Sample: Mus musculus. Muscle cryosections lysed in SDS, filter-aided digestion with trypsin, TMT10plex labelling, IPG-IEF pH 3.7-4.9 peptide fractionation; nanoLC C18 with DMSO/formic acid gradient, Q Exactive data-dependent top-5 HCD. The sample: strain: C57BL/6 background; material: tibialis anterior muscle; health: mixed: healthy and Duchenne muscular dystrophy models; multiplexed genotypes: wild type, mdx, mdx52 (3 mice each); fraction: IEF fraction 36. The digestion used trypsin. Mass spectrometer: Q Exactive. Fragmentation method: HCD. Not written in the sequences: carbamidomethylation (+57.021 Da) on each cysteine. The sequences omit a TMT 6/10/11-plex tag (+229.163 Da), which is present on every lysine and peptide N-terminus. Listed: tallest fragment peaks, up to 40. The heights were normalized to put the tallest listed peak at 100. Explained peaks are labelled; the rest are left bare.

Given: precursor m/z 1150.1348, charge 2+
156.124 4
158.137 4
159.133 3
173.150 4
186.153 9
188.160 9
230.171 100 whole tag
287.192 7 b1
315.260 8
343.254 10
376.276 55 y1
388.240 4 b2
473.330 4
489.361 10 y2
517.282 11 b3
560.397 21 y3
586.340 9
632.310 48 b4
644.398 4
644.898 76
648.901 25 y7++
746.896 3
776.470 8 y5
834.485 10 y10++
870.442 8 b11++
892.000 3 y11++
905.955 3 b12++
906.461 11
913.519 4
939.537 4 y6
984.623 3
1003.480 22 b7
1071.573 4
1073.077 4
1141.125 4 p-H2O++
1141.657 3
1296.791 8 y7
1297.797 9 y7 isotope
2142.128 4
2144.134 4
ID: GTEDE(me)LDKYSEALK
Chance of being right: 70%
Close rivals: GTEDELD(me)KYSEALK, 20%
Neutral mass: 2298.255 Da